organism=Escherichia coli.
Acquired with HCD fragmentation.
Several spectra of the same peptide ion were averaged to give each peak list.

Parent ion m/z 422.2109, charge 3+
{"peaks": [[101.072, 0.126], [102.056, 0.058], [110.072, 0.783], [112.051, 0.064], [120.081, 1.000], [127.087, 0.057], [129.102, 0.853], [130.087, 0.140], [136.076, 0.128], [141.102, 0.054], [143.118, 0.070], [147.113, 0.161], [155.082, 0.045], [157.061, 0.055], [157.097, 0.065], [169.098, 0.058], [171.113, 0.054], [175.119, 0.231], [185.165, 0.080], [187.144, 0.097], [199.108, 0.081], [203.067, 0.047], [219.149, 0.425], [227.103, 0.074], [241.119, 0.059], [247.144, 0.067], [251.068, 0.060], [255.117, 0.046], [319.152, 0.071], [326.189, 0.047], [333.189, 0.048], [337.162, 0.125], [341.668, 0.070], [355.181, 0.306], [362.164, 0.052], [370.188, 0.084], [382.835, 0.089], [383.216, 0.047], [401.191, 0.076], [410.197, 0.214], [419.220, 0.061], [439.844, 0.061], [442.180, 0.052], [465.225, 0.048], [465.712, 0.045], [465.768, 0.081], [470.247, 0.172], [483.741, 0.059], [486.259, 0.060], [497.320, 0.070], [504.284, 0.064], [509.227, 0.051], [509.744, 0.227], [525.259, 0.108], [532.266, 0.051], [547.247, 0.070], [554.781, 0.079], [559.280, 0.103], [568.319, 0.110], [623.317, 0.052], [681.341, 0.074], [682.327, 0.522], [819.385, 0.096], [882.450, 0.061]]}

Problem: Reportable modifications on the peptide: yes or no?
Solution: Yes, list deamidation on N7.

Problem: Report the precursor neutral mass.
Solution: Result 1263.611 Da; calc: (m/z − 1.00728) × 3.

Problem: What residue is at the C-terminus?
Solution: R (arginine).

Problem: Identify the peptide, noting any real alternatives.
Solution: FVAQHPN(+0.98)HTGR (prob. 0.99)

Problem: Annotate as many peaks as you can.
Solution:
| m/z | ion |
|---|---|
| 175.119 | y1 |
| 333.189 | y3 |
| 470.247 | y4 |
| 682.327 | y6 |
| 341.668 | y6^2 |
| 819.385 | y7 |
| 410.197 | y7^2 |
| 509.744 | y9^2 |
| 559.280 | y10^2 |
| 247.144 | b2 |
| 401.191 | y7-18^2 |
| 465.225 | y8-18^2 |
| 465.712 | y8-17^2 |
| 219.149 | a2 |
| 143.118 | int VA-28 |
| 171.113 | int VA |
| 337.162 | int AQH |
| 101.072 | Imm-Q |
| 110.072 | Imm-H |
| 120.081 | Imm-F |

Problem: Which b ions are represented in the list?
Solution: b2.